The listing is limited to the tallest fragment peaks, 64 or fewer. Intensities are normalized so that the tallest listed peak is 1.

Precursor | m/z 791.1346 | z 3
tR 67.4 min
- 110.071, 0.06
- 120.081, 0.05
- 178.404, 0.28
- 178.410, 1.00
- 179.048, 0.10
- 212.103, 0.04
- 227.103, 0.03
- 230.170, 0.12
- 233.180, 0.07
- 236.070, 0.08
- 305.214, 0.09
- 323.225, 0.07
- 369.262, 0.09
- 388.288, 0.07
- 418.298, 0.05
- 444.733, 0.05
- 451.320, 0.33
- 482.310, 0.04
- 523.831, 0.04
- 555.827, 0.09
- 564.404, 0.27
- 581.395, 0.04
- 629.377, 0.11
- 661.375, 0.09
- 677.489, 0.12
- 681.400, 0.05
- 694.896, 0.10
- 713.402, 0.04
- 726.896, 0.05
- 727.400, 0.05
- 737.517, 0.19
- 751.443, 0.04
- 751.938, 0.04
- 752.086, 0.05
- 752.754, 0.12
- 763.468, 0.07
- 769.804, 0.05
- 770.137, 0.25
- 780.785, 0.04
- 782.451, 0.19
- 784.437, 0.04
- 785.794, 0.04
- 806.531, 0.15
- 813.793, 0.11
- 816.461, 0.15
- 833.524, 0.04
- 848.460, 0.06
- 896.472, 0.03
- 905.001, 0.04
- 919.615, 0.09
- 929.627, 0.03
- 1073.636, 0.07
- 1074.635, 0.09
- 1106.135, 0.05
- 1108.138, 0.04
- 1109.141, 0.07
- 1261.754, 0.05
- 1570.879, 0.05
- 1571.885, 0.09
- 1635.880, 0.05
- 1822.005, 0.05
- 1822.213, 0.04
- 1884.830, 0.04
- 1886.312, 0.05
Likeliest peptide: (+304.21)-K(+304.21)PEM(+15.99)PNMLEILK(+304.21)
Reliability: almost certain
Modified residues: a TMTpro tag on the N-terminus, a TMTpro tag on K1, oxidation on M4 and a TMTpro tag on K12 | Elemental formula: C88[13C]21H186N18[15N]6O28S2 | Precursor error: -0.7 ppm | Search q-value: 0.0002 | Source protein: Mitochondrial fission regulator 1 (MTFR1, Q15390) | Residues: 232-243
Assigned peaks:
305.214 cleaved tag
369.262 b1++
451.320 y1
482.310 b3++
555.827 b4++
564.404 y2
661.375 b6++
677.489 y3
726.896 b7++
727.400 b7++ iso1
737.517 b1
769.804 precursor-CH4SO+++
806.531 y4
919.615 y5
1261.754 y8
1570.879 y11-CH4SO
1571.885 y11-CH4SO iso1

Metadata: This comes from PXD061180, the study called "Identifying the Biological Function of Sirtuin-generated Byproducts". Species of origin: Homo sapiens. Sample conditions: strain: HCT116; material: cell lysate; extract: soluble fraction after 48-58 °C heat gradient; multiplexed treatments: water control, O-acetyl-ADP-ribose, ADP-ribose, nicotinamide, NAD, AMP (1 mM each). The peptides come from proteins digested with trypsin. Fragmentation: HCD; instrument: Orbitrap Fusion Lumos.